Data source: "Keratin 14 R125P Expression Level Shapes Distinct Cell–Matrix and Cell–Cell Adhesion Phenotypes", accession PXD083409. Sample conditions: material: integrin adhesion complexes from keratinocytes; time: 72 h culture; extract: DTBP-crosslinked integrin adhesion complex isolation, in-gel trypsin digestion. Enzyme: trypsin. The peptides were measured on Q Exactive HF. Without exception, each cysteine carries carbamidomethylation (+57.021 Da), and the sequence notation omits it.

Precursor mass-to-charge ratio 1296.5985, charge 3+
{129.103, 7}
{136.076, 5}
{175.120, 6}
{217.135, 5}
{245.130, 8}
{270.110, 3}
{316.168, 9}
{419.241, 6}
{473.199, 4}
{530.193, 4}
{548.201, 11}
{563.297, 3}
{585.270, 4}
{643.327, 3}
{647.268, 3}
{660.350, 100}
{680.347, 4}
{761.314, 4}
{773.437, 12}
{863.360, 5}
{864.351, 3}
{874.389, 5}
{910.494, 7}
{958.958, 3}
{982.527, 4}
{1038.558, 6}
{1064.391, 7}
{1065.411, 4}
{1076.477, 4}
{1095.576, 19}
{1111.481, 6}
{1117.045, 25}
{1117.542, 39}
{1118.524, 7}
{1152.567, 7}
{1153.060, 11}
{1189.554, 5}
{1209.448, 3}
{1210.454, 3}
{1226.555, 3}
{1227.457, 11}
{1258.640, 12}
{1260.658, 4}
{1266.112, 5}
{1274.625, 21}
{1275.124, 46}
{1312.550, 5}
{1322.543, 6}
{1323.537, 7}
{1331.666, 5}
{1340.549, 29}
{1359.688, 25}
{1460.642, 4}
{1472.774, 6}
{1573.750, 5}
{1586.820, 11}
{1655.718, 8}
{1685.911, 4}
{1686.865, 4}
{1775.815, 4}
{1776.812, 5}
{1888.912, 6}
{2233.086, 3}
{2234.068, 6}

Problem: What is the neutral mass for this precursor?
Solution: Multiplying (m/z − 1.00728) by 3 gives a neutral mass of 3886.774 Da.

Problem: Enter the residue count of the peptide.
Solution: 36 residues.

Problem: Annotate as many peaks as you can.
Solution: {"y1+": 175.120, "y3+": 419.241, "y5+": 563.297, "y6+": 660.350, "y7+": 773.437, "y8+": 910.494, "y10+": 1038.558, "y11+": 1095.576, "y12+": 1258.640, "y13+": 1359.688, "y13++": 680.347, "y14+": 1472.774, "y15+": 1586.820, "y21+": 2233.086, "y21++": 1117.045, "y22++": 1152.567, "y24++": 1274.625, "b4+": 473.199, "b10+": 1064.391, "b11+": 1227.457, "b12+": 1340.549, "b15+": 1655.718, "y4-NH3++": 245.130, "y6-NH3+": 643.327, "y24-NH3++": 1266.112, "b11-H2O+": 1209.448, "b12-H2O+": 1322.543, "a12+": 1312.550, "internal PGD": 270.110, "internal PFA": 316.168, "internal PGDYD": 548.201, "internal PFAPGD": 585.270, "internal PGDYDV": 647.268, "imm. Y": 136.076, "y21++ iso1": 1117.542, "y22++ iso1": 1153.060, "b11-H2O+ iso1": 1210.454, "y24++ iso1": 1275.124, "b12-H2O+ iso1": 1323.537}

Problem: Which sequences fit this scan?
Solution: DNKDGSCSAEYIPFAPGDYDVNITYGGAHIPGSPFR (very high)

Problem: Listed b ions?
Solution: b4, b10, b11, b12 and b15.